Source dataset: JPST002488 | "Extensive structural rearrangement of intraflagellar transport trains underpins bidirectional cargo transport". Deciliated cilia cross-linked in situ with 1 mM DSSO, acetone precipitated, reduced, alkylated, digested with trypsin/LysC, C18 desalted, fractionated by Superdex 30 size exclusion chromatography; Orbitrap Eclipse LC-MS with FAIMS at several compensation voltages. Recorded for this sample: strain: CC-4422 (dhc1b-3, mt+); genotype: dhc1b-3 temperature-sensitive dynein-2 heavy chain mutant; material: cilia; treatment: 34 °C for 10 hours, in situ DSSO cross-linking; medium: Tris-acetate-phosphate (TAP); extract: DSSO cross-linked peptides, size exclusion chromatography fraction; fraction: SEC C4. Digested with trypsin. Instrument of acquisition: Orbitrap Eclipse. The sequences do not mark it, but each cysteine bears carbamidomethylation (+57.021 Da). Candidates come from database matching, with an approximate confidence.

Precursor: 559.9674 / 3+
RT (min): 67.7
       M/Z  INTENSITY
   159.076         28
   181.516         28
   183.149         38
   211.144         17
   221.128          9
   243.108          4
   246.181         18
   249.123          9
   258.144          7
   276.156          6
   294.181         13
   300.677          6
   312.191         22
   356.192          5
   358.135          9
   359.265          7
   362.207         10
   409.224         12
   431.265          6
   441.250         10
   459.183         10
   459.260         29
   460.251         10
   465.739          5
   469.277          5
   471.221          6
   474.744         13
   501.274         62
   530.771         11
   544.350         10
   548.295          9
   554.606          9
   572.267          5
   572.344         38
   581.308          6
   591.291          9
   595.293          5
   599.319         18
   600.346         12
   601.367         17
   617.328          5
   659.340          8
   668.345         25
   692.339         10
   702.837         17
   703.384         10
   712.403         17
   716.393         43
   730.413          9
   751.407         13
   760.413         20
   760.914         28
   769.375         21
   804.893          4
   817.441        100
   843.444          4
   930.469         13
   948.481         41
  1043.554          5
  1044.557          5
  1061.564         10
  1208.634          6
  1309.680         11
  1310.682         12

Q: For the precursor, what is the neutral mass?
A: 1676.880 Da, where the mass equals 3 times (m/z − 1.00728).

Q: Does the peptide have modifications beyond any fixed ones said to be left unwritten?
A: No modifications to list.

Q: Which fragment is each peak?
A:
ion	m/z
b2	159.076
int. PI-CO	183.149
int. PI	211.144
int. TF-CO	221.128
int. NQ	243.108
y2	246.181
int. TF	249.123
int. TPI-H2O	294.181
int. TPI	312.191
int. DNQ	358.135
y3	359.265
int. ITF	362.207
y7^2	409.224
int. TDNQ	459.183
int. PITF	459.260
y8-H2O^2	465.739
int. DNQI	471.221
y8^2	474.744
int. PITFL	572.344
b6-H2O	599.319
y5	601.367
b6	617.328
int. PITFLM	703.384
b7-H2O	712.403
y6	716.393
b7	730.413
y13-H2O^2	751.407
y13^2	760.413
y13^2 13C	760.914
y7	817.441
b8-H2O	843.444
y8-H2O	930.469
y8	948.481
y9-H2O	1043.554
y9-H2O 13C	1044.557
y9	1061.564
y10	1208.634
y11	1309.680
y11 13C	1310.682

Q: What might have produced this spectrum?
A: GTPITFLMTDNQIVK
Confidence: high
Other contenders: none found
Probable second peptide in the scan: AAAAALEYDLTMGLDR, charge 3, m/z 560.95; its peaks: b5 356.192, y4 460.251, b6 469.277, y5 591.291, y6 692.339